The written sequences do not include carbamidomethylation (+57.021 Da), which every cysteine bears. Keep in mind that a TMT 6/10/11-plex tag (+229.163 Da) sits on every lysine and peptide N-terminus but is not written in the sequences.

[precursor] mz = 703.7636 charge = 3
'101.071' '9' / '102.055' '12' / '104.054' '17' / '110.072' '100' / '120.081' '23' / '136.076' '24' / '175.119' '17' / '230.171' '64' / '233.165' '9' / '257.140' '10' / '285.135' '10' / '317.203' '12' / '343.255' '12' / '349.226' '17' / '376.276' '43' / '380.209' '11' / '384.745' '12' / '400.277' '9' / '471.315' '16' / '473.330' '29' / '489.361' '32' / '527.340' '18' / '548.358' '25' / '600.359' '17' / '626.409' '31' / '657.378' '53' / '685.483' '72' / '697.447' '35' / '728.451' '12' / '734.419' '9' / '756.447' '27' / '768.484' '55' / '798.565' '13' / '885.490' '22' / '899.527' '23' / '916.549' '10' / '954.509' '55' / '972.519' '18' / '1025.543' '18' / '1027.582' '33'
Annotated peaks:
immonium Q 101.071
immonium M 104.054
immonium H 110.072
immonium F 120.081
cleaved tag 230.171
int(HF-CO) 257.140
int(HF) 285.135
b1 317.203
y1 376.276
y2 489.361
b3 527.340
b4 626.409
y4 685.483
b5 697.447
b6 768.484
y5 798.565
b7 899.527
b8 1027.582
Peptide call: SPLVAAMQHFLPVLK (prob. 99%)
Elemental formula: C94[13C]8H167N21[15N]2O22S
Mass error: +4.9 ppm
Source protein: Importin-7 (Ipo7, Q9EPL8)
Taxon: Mus musculus
Measured neutral mass: 2108.269 Da
Residues whose order the peaks leave open: P2-L3, H9-F10, P12-V13
Probably mixed in: IQEGVESLAGYADIFLR/3 at m/z 704.05, with y1 175.119, b2 471.315, y4 548.358, b3 600.359, b4 657.378, y6 734.419, b5 756.447, b6 885.490, y8 954.509, b7 972.519, y9 1025.543

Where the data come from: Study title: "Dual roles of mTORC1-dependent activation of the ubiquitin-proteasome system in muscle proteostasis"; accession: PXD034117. Material from Mus musculus was analysed. Sample details: material: skeletal muscle. Enzyme used for proteolysis: trypsin. Instrument for these spectra: Q Exactive HF.